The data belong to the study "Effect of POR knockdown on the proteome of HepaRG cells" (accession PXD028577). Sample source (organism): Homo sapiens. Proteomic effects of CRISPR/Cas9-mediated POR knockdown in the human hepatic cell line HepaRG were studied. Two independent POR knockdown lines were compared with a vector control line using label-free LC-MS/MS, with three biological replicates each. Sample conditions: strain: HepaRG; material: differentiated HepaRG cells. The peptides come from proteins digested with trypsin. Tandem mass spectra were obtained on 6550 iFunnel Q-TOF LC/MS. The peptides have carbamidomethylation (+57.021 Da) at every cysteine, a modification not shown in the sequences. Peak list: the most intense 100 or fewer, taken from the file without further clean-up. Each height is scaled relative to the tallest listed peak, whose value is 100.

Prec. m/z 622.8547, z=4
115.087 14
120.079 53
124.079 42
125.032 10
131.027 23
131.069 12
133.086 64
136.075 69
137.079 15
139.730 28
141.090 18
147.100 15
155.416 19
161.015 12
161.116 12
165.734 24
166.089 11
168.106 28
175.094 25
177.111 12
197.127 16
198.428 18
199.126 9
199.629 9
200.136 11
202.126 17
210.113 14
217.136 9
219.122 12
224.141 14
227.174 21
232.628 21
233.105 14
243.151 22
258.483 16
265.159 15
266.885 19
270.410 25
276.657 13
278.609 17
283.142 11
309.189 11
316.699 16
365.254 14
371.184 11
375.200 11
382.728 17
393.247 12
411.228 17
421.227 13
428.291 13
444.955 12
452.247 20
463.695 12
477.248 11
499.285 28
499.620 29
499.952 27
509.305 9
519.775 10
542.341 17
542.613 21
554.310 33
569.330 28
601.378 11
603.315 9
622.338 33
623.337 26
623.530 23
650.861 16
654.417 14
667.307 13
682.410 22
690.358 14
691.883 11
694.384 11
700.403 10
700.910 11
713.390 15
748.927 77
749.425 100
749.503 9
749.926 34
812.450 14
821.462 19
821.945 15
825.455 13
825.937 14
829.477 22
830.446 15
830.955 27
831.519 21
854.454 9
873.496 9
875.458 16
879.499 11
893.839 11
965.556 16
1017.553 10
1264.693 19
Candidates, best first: {"IIVENLFYPVTLDVLHQIFSK": "probable"}
PTMs: none; Theoretical neutral mass: 2487.3777 Da; Precursor error: +4.8 ppm; Bonds covered: 8 of 20; Protein: Polypyrimidine tract-binding protein 1 (PTBP1, P26599); Measured neutral mass: 2487.390 Da
Labelled peaks:
mz,ion
120.079,immonium F
136.075,immonium Y
137.079,immonium Y M+1
227.174,b2
375.200,int NLF
499.620,y13^3
499.952,y13^3 M+1
569.330,b5
650.861,y11^2
654.417,a6
682.410,b6
691.883,y12-NH3^2
700.403,y12^2
700.910,y12^2 M+1
748.927,y13^2
749.425,y13^2 M+1
749.926,y13^2 M+2
812.450,b7-NH3
821.462,y14-H2O^2
821.945,y14-NH3^2
829.477,b7
830.446,y14^2
830.955,y14^2 M+1
1017.553,y17^2